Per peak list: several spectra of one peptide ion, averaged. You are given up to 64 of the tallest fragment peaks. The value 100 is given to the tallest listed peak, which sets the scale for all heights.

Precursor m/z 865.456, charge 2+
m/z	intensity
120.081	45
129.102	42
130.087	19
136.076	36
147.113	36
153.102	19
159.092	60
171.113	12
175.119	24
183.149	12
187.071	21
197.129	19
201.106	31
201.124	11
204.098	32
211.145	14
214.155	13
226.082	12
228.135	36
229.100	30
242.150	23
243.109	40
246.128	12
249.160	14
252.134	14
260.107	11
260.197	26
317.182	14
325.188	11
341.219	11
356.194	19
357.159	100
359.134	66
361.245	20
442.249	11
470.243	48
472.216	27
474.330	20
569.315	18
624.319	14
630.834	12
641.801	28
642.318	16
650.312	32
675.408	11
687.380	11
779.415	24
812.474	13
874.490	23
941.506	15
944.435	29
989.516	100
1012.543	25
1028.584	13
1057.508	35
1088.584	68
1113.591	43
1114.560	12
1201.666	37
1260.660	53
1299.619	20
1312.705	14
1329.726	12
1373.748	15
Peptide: ATPMQLVN[+0.9840]GDEVLTLK, confident, 99%
Modified residues: deamidation on N8 | Formula: C75H128N18O26S | Theoretical neutral mass: 1728.8968 Da | Matched intensity: 39% | Bonds covered: 10 of 15 | Protein: 23S rRNA 5-hydroxycytidine C2501 synthase (rlhA, P76104) | Order taken from the database: A1-T2, P3-M4, G9-V12
Annotation:
129.102	y1-H2O
130.087	y1-NH3
147.113	y1
242.150	a3
252.134	b3-H2O
260.197	y2
341.219	internal QLV
357.159	internal PMQ
361.245	y3
470.243	internal PMQL
474.330	y4
569.315	internal PMQLV
624.319	b6-H2O
779.415	y14++
874.490	y8
989.516	y9
1088.584	y10
1201.666	y11
1312.705	y12-NH3
1329.726	y12

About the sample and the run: Organism of origin: Escherichia coli. Spectra were acquired by HCD fragmentation.